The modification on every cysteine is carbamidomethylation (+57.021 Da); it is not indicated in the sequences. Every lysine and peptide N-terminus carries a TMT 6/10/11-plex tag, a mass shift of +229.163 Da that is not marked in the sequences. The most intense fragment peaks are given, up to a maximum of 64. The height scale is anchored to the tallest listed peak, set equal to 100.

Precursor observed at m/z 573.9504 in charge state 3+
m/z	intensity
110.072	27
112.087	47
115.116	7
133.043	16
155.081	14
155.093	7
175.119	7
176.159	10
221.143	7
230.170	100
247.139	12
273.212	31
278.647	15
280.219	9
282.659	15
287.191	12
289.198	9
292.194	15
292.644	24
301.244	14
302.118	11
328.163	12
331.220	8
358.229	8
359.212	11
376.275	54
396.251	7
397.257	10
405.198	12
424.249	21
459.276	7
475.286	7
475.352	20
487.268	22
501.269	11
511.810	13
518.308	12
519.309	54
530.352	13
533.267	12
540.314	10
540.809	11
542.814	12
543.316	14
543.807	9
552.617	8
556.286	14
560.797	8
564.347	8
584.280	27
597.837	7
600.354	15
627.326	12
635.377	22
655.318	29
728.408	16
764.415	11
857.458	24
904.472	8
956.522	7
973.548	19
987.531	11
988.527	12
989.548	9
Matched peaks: 376.275 is y1 | 635.377 is y3 | 764.415 is y4 | 533.267 is y7++ | 287.191 is b1 | 424.249 is b2 | 584.280 is b3 | 292.644 is b3++ | 655.318 is b4 | 328.163 is b4++ | 405.198 is b6++ | 904.472 is y6-CH4SO | 501.269 is y7-CH4SO++ | 396.251 is a2 | 556.286 is a3 | 627.326 is a4 | 552.617 is parent-CH4SO+++ | 302.118 is int(PGM[+15.9949]) | 110.072 is imm H | 133.043 is imm C(cam) | 230.170 is tag ion
Assignment: GHCAPGM[+15.9949]ECVK (0.98)
PTMs: oxidation on M7 | Chemical formula: C65[13C]8H120N18[15N]2O21S3 | Share of listed intensity explained: 43% | Source protein: Insulin-like growth factor-binding protein 7 (IGFBP7, A0A8I3P1V2) | Residues: 79-89 | Taxon: Canis lupus

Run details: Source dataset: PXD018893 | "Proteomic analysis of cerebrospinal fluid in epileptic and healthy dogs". Source organism: Canis lupus familiaris. Recorded for this sample: material: cerebrospinal fluid. Digested with trypsin. Note that the instrument was Q Exactive Plus.